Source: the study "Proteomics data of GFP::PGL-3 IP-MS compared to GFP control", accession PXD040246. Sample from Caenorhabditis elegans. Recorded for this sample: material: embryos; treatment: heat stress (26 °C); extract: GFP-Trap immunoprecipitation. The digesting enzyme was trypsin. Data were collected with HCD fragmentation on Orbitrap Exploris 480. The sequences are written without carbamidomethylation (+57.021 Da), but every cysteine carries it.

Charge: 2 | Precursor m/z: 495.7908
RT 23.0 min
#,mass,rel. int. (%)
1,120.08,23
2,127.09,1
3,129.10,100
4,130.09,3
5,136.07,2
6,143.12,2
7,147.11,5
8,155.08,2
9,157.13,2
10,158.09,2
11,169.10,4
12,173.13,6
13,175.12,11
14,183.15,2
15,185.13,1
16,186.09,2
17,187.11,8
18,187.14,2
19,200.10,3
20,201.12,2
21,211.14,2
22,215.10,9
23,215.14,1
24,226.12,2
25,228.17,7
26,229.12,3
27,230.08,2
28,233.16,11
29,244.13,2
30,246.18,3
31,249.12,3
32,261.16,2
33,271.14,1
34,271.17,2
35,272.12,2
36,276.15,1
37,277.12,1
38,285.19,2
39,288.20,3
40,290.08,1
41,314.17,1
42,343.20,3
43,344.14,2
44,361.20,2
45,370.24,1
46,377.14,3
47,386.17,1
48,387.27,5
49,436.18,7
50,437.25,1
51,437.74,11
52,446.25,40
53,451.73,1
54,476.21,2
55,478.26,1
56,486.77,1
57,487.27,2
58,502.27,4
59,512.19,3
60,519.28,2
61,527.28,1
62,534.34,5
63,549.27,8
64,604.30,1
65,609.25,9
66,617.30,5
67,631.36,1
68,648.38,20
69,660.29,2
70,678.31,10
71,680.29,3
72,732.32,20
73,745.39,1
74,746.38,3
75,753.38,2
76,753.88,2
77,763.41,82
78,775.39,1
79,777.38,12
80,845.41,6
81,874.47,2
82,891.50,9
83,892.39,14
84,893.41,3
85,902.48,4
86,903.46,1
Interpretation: VKDNFVIR
Probability: 0.99
Monoisotopic mass: 989.5658 Da; Backbone bonds with an ion: 7 of 7; From protein: Lysine--tRNA ligase (kars-1, Q22099); Measured neutral mass: 989.567 Da; Stretches of unproven order: none
Peak annotations:
Imm-F 120.08
y1-NH3+ 158.09
y1+ 175.12
b2-NH3+ 211.14
b2+ 228.17
int. DN 230.08
int. KD 244.13
y2-NH3+ 271.17
y2+ 288.20
b3+ 343.20
y3-NH3+ 370.24
int. DNF 377.14
y3+ 387.27
y7-H2O++ 437.25
y7-NH3++ 437.74
y7++ 446.25
int. DNFV 476.21
p-NH3++ 487.27
y4+ 534.34
b5+ 604.30
y5-NH3+ 631.36
y5+ 648.38
y6-H2O+ 745.39
y6-NH3+ 746.38
y6+ 763.41
y7-NH3+ 874.47
y7+ 891.50